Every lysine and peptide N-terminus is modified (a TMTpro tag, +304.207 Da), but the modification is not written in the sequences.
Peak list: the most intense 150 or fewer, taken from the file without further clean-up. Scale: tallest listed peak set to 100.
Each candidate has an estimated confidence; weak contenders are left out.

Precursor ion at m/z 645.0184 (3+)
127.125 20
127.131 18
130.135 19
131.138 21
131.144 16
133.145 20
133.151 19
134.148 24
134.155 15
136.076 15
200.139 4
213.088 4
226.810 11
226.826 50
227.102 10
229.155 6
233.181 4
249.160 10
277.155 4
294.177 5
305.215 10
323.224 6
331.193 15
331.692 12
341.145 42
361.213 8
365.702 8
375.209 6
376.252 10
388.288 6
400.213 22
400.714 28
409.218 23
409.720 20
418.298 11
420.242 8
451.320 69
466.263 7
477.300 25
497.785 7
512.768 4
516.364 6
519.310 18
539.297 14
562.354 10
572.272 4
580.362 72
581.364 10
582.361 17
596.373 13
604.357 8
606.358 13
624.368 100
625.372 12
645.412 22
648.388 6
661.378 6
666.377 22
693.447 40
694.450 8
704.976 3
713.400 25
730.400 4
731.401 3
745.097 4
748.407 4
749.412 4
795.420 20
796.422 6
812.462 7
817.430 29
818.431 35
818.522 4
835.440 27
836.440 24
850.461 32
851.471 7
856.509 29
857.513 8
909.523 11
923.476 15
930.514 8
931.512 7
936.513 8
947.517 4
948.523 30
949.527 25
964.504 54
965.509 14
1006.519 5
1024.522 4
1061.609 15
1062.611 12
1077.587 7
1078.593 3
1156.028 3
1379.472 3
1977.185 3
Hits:
#1 DVFEQTPVMMK (99%)
Modifications: only the fixed ones
Formula: C74[13C]14H143N15[15N]4O24S2
Calculated mass: 1932.0346 Da
Precursor error: -0.6 ppm
Observed mass: 1932.033 Da
Residues the ladder does not order: none
Explained peaks: 127.125 [reporter] | 127.131 [reporter] | 130.135 [reporter] | 131.138 [reporter] | 131.144 [reporter] | 133.145 [reporter] | 133.151 [reporter] | 134.148 [reporter] | 134.155 [reporter] | 305.215 [whole tag] | 420.242 [b1] | 451.320 [y1] | 519.310 [b2] | 582.361 [y2] | 666.377 [b3] | 713.400 [y3] | 748.407 [y10-H2O 2+] | 795.420 [b4] | 796.422 [b4 isotope] | 812.462 [y4] | 909.523 [y5] | 923.476 [b5] | 1006.519 [b6-H2O] | 1024.522 [b6]
Probably co-isolated: ATFPENIYIEK [z=3] - 477.300 [b2] | 580.362 [y2] | 624.368 [b3] | 693.447 [y3] | 850.461 [b5] | 856.509 [y4] | 964.504 [b6] | 1077.587 [b7]

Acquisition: Peptides were generated by digestion with trypsin. Tandem mass spectra were obtained on Orbitrap Fusion Lumos.